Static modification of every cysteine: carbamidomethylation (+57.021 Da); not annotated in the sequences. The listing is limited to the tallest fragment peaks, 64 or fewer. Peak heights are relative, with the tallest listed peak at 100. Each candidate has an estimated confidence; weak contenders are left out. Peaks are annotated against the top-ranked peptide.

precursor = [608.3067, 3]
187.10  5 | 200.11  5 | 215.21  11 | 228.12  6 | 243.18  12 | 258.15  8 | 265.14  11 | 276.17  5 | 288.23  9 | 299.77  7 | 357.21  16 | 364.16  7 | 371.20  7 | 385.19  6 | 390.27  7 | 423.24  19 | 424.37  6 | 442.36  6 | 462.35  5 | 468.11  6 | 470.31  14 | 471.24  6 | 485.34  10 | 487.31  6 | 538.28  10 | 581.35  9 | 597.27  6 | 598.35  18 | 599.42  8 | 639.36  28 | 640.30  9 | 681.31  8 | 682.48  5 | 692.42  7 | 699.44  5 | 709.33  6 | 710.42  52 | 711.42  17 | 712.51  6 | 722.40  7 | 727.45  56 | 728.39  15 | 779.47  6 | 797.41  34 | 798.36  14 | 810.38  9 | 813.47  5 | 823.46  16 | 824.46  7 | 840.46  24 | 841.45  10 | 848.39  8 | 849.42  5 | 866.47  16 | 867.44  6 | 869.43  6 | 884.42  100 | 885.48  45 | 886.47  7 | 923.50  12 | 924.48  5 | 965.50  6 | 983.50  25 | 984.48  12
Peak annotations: 276.17 is y2 +EK | 423.24 is y3 +F | 538.28 is y4 +D | 639.36 is y5 +T | 710.42 is y6 +A | 797.41 is y7 +S | 884.42 is y8 +S | 983.50 is y9 +V | 243.18 is b2 +LE | 357.21 is b3 +N | 470.31 is b4 +L | 598.35 is b5 +Q | 727.45 is b6 +E | 840.46 is b7 +L | 258.15 is y2-H2O | 779.47 is y7-H2O | 866.47 is y8-H2O | 965.50 is y9-H2O | 581.35 is b5-NH3 | 709.33 is b6-H2O | 823.46 is b7-NH3 | 215.21 is a2 | 699.44 is a6 | 424.37 is y3 isotope | 471.24 is b4 isotope | 599.42 is b5 isotope | 640.30 is y5 isotope | 711.42 is y6 isotope | 728.39 is b6 isotope | 798.36 is y7 isotope | 824.46 is b7-NH3 isotope | 841.45 is b7 isotope | 885.48 is y8 isotope | 984.48 is y9 isotope
Best match: LENLQELVSSATDFEK
How sure: 99%
Calculated mass: 1821.8996 Da | Error: -0.7 ppm | Explained intensity: 76% | Precursor neutral mass: 1821.898 Da | Order not shown by the fragments: L1-E2, E15-K16

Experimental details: The protease here was trypsin. Fragmentation: HCD; instrument: Orbitrap Fusion Lumos. Low-resolution MS/MS; allow 0.5 m/z on fragment masses.